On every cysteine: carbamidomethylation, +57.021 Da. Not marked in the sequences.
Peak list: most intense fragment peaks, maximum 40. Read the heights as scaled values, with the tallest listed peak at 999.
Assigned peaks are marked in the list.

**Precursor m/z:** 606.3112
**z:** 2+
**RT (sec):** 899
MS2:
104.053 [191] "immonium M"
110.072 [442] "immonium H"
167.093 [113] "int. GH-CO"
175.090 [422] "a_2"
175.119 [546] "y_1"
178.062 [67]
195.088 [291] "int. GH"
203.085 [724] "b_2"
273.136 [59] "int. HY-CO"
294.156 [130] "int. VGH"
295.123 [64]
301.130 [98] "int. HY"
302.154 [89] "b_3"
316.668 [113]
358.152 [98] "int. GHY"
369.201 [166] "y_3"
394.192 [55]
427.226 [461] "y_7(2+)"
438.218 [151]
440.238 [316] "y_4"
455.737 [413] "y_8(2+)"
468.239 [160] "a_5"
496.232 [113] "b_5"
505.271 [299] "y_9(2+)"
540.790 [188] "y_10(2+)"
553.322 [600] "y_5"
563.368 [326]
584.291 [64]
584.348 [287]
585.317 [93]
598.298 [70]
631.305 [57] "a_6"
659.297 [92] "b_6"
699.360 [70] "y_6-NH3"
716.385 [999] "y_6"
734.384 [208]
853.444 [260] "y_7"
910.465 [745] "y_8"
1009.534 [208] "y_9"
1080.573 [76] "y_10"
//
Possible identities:
  MAVGHYLAGHR	99%
Error: +4.0 ppm
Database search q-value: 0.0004
From protein: Methionyl-tRNA formyltransferase (fmt, A0A0S4KV64)
Precursor neutral mass: 1210.608 Da
Stretches of unproven order: G9-H10

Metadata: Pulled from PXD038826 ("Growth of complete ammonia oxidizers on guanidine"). Organism of origin: Candidatus Nitrospira inopinata. Proteins were proteolysed with trypsin. Instrument and fragmentation method: Q Exactive HF, HCD.